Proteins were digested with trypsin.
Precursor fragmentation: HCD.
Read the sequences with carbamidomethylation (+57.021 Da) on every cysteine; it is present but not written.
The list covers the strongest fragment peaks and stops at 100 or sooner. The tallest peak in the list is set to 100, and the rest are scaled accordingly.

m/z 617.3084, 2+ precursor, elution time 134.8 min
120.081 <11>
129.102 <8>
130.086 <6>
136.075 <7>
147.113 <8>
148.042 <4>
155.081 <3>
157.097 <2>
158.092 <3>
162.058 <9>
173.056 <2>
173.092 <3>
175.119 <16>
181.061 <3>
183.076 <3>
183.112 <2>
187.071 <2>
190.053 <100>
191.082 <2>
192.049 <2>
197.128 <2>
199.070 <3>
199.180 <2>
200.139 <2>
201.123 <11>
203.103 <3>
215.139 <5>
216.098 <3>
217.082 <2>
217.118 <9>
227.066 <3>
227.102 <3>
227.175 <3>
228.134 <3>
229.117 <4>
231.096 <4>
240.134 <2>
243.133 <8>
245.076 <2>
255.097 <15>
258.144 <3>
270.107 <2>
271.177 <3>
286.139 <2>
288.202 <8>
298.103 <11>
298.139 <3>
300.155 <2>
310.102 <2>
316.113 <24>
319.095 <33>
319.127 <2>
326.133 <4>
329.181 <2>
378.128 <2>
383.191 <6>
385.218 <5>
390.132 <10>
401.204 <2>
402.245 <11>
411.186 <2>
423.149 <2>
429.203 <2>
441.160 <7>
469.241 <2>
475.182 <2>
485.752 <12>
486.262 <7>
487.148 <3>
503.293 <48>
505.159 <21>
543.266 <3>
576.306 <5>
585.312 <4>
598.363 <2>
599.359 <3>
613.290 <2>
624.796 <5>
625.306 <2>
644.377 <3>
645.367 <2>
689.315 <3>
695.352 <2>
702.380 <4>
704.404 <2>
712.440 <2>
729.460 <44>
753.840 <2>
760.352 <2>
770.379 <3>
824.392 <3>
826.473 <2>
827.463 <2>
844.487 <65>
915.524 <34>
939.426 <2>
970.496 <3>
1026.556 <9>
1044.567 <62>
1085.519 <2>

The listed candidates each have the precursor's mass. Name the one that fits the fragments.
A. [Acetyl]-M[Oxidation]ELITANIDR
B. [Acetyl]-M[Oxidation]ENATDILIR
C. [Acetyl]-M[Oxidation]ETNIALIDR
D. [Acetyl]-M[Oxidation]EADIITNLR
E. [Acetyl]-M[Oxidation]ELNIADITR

[Acetyl]-M[Oxidation]EADIITNLR (D).

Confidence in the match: 0.99
Peaks accounted for: y1-NH3 (158.092); a1 (162.058); y1 (175.119); int AD (187.071); b1 (190.053); int IT-H2O (197.128); int II-CO (199.180); int NL-CO (200.139); int DI-CO (201.123); int IT (215.139); int TN (216.098); int II (227.175); int NL (228.134); int DI (229.117); b2-CH4SO (255.097); y2-NH3 (271.177); y2 (288.202); int EAD-H2O (298.103); int ADI (300.155); int EAD (316.113); b2 (319.095); b3-CH4SO (326.133); int ITN (329.181); y3-NH3 (385.218); b3 (390.132); y3 (402.245); b4-CH4SO (441.160); y4-NH3 (486.262); b4-H2O (487.148); y4 (503.293); b4 (505.159); precursor-CH4SO++ (585.312); y5-H2O (598.363); y6-NH3 (712.440); y6 (729.460); y7-H2O (826.473); y7-NH3 (827.463); y7 (844.487); y8 (915.524); y9-H2O (1026.556); y9 (1044.567)